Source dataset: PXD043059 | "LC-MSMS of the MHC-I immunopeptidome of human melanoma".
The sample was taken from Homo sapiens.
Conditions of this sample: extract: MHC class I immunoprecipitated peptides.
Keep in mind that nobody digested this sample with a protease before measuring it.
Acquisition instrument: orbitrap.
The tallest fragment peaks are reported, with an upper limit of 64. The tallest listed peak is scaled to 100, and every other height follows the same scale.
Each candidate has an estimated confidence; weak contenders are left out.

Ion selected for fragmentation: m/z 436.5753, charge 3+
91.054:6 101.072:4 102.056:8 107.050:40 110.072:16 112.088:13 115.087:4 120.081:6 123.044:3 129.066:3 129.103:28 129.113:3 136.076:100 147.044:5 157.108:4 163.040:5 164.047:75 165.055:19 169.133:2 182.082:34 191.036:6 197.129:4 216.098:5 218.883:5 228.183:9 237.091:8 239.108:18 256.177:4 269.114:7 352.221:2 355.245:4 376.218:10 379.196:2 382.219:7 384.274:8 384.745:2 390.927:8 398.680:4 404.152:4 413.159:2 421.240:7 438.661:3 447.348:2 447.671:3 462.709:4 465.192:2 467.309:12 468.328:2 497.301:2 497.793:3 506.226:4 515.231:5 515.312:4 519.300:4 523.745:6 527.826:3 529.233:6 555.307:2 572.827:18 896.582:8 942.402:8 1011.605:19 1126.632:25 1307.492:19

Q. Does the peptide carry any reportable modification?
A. Negative.

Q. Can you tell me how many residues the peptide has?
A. 11 residues in total.

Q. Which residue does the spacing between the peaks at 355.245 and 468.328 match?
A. A gap of 113.083 fits leucine or isoleucine (L/I), residue mass 113.084.

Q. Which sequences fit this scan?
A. RVVLRSGKDDY (99%)

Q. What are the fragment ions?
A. 112.088 is R-NH3 immonium; 129.113 is a1; 136.076 is Y immonium; 182.082 is y1; 228.183 is a2; 256.177 is b2; 355.245 is b3; 384.745 is b7²⁺; 468.328 is b4; 497.301 is b9-H2O²⁺; 497.793 is b9-NH3²⁺; 555.307 is b10-NH3²⁺; 896.582 is b8; 1011.605 is b9; 1126.632 is b10

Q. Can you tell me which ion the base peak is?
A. The peak at m/z 136.076 comes from Y immonium, that is, the immonium ion of tyrosine.

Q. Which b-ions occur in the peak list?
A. b2, b3, b4, b7, b8, b9 and b10.

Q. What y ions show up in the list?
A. y1.

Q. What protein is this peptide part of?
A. Tyrosine-protein phosphatase non-receptor type 23 (PTPN23, Q9H3S7), residues 1233 to 1243.